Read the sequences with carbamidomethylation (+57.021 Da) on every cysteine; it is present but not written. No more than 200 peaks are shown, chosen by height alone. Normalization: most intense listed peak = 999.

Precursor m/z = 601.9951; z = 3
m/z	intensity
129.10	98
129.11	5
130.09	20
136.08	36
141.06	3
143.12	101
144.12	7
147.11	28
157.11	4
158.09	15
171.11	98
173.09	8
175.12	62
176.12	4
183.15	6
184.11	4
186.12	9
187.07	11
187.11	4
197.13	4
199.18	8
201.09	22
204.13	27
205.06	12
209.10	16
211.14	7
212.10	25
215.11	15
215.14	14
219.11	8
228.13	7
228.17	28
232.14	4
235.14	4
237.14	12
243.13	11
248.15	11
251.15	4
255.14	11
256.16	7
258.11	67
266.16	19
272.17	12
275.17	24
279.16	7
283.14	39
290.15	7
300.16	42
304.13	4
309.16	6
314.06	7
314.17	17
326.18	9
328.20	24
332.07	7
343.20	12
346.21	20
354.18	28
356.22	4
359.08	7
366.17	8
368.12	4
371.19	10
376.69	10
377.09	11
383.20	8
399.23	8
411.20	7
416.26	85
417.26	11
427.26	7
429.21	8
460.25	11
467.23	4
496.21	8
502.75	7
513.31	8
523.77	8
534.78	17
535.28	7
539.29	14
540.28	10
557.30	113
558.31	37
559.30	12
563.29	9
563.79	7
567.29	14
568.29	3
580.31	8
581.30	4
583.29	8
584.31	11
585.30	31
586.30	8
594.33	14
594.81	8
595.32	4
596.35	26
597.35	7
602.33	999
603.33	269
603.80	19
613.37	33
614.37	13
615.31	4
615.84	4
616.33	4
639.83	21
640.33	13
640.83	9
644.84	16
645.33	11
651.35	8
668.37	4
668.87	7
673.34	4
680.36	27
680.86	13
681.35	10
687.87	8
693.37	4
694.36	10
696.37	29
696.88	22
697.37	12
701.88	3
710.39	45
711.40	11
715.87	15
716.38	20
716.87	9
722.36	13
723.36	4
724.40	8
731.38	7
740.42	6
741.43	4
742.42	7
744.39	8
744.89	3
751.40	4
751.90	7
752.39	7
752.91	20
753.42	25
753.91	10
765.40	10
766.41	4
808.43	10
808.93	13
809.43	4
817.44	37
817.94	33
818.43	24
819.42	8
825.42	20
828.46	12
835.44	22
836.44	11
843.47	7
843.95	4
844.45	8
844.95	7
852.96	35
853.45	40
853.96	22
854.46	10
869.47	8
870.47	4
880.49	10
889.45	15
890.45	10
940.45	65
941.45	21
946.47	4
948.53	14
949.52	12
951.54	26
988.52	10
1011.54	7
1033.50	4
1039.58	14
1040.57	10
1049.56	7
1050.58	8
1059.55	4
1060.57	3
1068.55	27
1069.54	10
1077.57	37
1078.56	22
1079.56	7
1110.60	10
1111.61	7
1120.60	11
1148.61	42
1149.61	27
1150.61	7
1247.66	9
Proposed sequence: VAELLLERDAHPNAAGK, high
Modifications: none
Formula: C78H130N24O25
Theoretical neutral mass: 1802.9639 Da
Mass error: -0.2 ppm
Intensity explained: 30%
Bonds covered: 14 of 16
Protein: Ankyrin-1 (ANK1, P16157)
Organism: Homo sapiens
Observed mass: 1802.963 Da
Peak labels: 129.10 [y1-H2O], 129.11 [Imm-R], 130.09 [y1-NH3], 143.12 [a2], 144.12 [a2 iso1], 147.11 [y1], 171.11 [b2], 186.12 [y2-H2O], 187.11 [y2-NH3], 204.13 [y2], 275.17 [y3], 279.16 [y6++], 283.14 [PNA internal], 300.16 [b3], 314.17 [AEL internal], 328.20 [y4-H2O], 346.21 [y4], 354.18 [PNAA internal], 356.22 [ELL internal], 383.20 [y8++], 399.23 [LER internal], 411.20 [PNAAG internal], 427.26 [AELL internal], 460.25 [y5], 540.28 [y6-NH3], 557.30 [y6], 558.31 [y6 iso1], 583.29 [y11++], 639.83 [y12++], 640.33 [y12++ iso1], 640.83 [y12++ iso2], 687.87 [y13-NH3++], 694.36 [y7], 696.37 [y13++], 696.88 [y13++ iso1], 697.37 [y13++ iso2], 744.39 [y14-NH3++], 744.89 [y14-NH3++ iso1], 752.91 [y14++], 753.42 [y14++ iso1], 753.91 [y14++ iso2], 765.40 [y8], 766.41 [y8 iso1], 808.43 [y15-H2O++], 808.93 [y15-NH3++], 809.43 [y15-NH3++ iso1], 817.44 [y15++], 817.94 [y15++ iso1], 818.43 [y15++ iso2], 843.95 [y16-H2O++], 844.45 [y16-NH3++], 844.95 [y16-NH3++ iso1], 852.96 [y16++], 853.45 [y16++ iso1], 853.96 [y16++ iso2], 854.46 [y16++ iso3], 1039.58 [b9], 1110.60 [b10], 1111.61 [b10 iso1], 1247.66 [b11]

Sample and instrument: The sample is from Homo sapiens. Sample conditions: material: lung tissue; clinical group: adjacent non-tumor lung; method: label-free LC-MS/MS, Q Exactive, basic reversed-phase fractionation; fraction: bRPLC fraction 04. Protease: trypsin. The data were collected using HCD fragmentation.